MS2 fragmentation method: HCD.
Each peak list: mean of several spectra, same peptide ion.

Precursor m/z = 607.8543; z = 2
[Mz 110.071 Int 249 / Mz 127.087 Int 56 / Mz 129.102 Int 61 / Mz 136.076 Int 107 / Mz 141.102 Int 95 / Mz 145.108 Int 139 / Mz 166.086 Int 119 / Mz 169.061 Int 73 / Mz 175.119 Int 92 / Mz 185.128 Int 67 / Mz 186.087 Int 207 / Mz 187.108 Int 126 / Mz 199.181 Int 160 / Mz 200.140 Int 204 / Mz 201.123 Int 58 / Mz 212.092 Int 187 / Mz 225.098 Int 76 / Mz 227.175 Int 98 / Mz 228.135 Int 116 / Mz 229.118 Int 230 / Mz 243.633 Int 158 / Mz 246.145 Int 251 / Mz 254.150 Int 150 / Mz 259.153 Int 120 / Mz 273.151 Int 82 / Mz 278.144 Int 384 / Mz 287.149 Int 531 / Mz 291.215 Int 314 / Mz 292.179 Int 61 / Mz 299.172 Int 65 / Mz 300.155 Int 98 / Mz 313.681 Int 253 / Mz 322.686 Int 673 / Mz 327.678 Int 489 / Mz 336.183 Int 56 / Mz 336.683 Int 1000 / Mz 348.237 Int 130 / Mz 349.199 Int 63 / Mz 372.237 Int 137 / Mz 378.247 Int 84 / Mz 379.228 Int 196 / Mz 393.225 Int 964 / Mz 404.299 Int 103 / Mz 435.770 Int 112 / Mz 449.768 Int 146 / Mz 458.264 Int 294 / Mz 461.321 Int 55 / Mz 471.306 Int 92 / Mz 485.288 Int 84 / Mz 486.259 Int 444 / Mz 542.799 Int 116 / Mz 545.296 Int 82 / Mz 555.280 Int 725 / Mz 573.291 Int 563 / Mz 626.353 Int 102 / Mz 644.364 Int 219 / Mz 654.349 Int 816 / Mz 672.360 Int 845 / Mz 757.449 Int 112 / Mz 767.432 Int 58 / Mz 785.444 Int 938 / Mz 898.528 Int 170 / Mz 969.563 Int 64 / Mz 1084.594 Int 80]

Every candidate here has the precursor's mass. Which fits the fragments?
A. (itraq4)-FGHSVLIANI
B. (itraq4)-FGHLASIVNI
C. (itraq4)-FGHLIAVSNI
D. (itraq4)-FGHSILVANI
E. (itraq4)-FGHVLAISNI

Choice A, (itraq4)-FGHSVLIANI. Tally of matched b and y ions: 13 for A, 6 for B, 6 for C, 9 for D and 6 for E.

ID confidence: very strong
Peaks accounted for:
m/z 336.683: b5^2+
m/z 393.225: b6^2+
m/z 785.444: b6
m/z 672.360: b5
m/z 654.349: b5-18
m/z 555.280: b4-18
m/z 573.291: b4
m/z 327.678: b5-18^2+
m/z 486.259: b3
m/z 458.264: a3
m/z 246.145: y2
m/z 110.071: imm(H)
m/z 229.118: y2-17
m/z 644.364: a5
m/z 186.087: int. AN
m/z 898.528: b7
m/z 199.181: int. LI-28
m/z 449.768: b7^2+
m/z 145.108: whole tag
m/z 187.108: int. SV
m/z 228.135: y2-18
m/z 757.449: a6
m/z 300.155: y3-17
m/z 227.175: int. LI
m/z 485.288: b8^2+
m/z 545.296: a4
m/z 225.098: int. HS
m/z 185.128: int. IA
m/z 299.172: y3-18
m/z 969.563: b8
m/z 349.199: b2
m/z 292.179: b1
m/z 767.432: b6-18